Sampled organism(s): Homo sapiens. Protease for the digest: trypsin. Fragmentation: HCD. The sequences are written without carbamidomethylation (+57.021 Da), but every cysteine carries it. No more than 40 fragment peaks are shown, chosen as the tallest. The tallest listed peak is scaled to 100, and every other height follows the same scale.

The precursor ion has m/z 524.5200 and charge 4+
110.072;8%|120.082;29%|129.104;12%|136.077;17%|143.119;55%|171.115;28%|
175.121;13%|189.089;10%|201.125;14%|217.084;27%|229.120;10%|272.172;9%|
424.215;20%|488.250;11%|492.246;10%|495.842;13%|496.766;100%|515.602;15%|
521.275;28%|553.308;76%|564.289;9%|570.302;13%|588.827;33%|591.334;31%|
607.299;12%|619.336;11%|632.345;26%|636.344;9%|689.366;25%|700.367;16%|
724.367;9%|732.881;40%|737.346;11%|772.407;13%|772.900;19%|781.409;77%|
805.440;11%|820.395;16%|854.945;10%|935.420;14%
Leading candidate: AVTDFPSNSALGQANGHRPR 99%
Bond coverage: 11 of 19; Taxon: Homo sapiens; Neutral mass: 2094.051 Da; Order not shown by the fragments: A1-V2, T3-D4, G12-R18
Annotated peaks:
mz,ion
175.121,y1
272.172,y2
496.766,y9(2+)
553.308,y10(2+)
588.827,y11(2+)
632.345,y12(2+)
689.366,y13(2+)
732.881,y14(2+)
781.409,y15(2+)
521.275,y15(3+)
854.945,y16(2+)
570.302,y16(3+)
171.115,b2
488.250,y9-NH3(2+)
724.367,y14-NH3(2+)
772.407,y15-H2O(2+)
772.900,y15-NH3(2+)
143.119,a2
189.089,internal TD-CO
201.125,internal VT
217.084,internal TD
110.072,imm(H)
120.082,imm(F)